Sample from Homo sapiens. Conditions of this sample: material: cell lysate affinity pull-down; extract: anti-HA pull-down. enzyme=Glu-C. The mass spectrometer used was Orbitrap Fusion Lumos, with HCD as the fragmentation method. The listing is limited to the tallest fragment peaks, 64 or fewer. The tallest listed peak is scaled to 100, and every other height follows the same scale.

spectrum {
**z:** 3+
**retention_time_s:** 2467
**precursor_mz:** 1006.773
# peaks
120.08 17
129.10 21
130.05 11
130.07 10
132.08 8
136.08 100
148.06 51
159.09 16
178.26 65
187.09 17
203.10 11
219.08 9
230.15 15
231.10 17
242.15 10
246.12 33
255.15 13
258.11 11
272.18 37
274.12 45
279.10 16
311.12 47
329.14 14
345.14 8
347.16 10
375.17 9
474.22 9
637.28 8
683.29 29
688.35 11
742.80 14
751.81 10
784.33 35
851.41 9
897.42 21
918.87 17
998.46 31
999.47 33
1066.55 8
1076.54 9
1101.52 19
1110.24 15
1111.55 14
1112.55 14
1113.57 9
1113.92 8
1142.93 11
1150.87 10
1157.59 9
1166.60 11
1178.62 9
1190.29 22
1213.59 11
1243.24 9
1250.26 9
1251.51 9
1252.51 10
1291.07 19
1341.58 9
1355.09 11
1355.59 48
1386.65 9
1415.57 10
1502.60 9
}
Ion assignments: y1 +E = 148.06; y2 +Y = 311.12; y5 +KDE = 683.29; y6 +T = 784.33; y7 +L = 897.42; y8 +T = 998.46; y9 +L = 1111.55; y12 +SST = 1386.65; b2 +SW = 274.12; b3 +T = 375.17; b11 = 1251.51; y1-H2O = 130.05; a2 = 246.12; internal SM = 219.08; internal TK = 230.15; internal TDQ = 345.14; internal TKDE = 474.22; immonium Y = 136.08; immonium W = 159.09; y8 M+1 = 999.47; y9 M+1 = 1112.55; b11 M+1 = 1252.51
Likeliest peptide: SWTDQDSKDSTYSMSSTLTLTKDEYE
Confidence in the match: 90%
Next best: none
Modified residues: none
Molecular formula: C127H192N30O53S
Calculated mass: 3017.2972 Da
Matched intensity: 47%
Backbone bonds with an ion: 11 of 25
Precursor neutral mass: 3017.297 Da
Termini: one end was not made by the enzyme
Residues the ladder does not order: S1-W2, D4-T11, Y12-M14, S15-T17, K22-E24